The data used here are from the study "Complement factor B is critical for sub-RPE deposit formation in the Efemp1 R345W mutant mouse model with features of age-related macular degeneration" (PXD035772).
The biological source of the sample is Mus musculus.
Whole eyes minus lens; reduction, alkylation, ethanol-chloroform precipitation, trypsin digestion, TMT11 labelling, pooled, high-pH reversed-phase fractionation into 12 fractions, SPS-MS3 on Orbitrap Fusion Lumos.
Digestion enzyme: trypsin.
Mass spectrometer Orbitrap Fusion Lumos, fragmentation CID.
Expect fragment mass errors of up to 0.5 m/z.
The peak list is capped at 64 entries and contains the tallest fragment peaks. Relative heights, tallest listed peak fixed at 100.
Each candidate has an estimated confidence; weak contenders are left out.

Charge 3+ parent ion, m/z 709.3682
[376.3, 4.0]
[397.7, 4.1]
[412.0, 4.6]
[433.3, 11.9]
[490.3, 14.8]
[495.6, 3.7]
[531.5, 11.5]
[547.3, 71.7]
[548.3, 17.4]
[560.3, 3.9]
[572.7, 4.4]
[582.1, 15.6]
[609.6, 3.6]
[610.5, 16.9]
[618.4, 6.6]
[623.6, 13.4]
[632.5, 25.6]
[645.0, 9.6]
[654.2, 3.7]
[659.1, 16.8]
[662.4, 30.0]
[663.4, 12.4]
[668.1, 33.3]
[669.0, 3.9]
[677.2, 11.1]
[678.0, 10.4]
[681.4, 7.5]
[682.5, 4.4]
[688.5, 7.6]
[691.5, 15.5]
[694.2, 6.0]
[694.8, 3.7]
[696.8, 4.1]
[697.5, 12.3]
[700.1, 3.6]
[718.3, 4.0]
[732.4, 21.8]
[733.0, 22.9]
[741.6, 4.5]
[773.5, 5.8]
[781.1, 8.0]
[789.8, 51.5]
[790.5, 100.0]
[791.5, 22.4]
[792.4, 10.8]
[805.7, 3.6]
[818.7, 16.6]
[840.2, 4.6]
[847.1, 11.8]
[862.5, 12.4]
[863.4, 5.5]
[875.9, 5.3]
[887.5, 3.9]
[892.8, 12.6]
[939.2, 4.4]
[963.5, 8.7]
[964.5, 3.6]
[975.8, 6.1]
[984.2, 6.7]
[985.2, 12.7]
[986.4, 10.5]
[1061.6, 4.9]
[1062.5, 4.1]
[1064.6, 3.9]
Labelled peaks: 790.5 [b9++], 547.3 [y3], 662.4 [b3], 733.0 [y9++], 548.3 [y3 M+1], 818.7 [b10++ or b4], 490.3 [y2], 663.4 [b3 M+1], 963.5 [b5-H2O], 376.3 [y1]
Suggested sequence: (tmt)-W(kyn)LERYYC(cam)FQGNK(tmt)
Certainty: 85%
Elemental formula: C92[13C]8H146N22[15N]2O25S | Calculated monoisotopic mass: 2125.0821 Da | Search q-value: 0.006